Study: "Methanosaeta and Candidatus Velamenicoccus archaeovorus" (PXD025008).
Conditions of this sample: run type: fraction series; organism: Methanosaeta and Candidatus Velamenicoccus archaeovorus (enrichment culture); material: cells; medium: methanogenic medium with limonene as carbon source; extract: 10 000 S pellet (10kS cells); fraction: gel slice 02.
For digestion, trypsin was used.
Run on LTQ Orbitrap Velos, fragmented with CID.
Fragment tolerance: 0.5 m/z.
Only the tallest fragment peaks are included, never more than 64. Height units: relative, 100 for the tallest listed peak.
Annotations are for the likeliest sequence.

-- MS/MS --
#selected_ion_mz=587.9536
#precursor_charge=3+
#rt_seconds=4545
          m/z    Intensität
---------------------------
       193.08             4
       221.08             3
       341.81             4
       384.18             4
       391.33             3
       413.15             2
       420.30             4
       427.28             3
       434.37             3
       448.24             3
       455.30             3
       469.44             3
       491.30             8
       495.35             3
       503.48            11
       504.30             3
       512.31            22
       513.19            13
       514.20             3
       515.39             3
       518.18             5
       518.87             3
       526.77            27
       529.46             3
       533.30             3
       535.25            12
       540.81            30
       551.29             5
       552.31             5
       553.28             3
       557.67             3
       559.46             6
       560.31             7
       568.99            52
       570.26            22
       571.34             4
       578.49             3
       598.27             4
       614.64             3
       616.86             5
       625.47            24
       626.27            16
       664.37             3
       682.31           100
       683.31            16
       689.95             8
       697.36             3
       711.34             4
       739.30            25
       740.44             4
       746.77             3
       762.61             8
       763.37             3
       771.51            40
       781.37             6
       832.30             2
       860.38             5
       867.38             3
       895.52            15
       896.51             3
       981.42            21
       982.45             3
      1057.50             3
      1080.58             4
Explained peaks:
- y5, 682.31
- y9²⁺, 568.99
- y12²⁺, 771.51
- b9²⁺, 540.81
- b6, 739.30
- y10²⁺, 625.47
- y8²⁺, 512.31
- b8, 981.42
- y5 13C, 683.31
- y7, 895.52
- y4, 535.25
- y8-H2O²⁺, 503.48
- y11²⁺, 689.95
- b8²⁺, 491.30
- y6, 781.37
- y4-NH3, 518.18
- b9, 1080.58
- b3, 384.18
- b6 13C, 740.44
- a2, 193.08
- y3, 420.30
- b8 13C, 982.45
- y7 13C, 896.51
- b7, 867.38
- y7²⁺, 448.24
- y5-H2O, 664.37
- b2, 221.08
Ranked matches:
1. GYYELLQNVFDSWK [99%]
Modifications: none | Monoisotopic mass: 1760.8410 Da | Mass error: -1.1 ppm | Share of listed intensity explained: 69% | Bond coverage: 10 of 13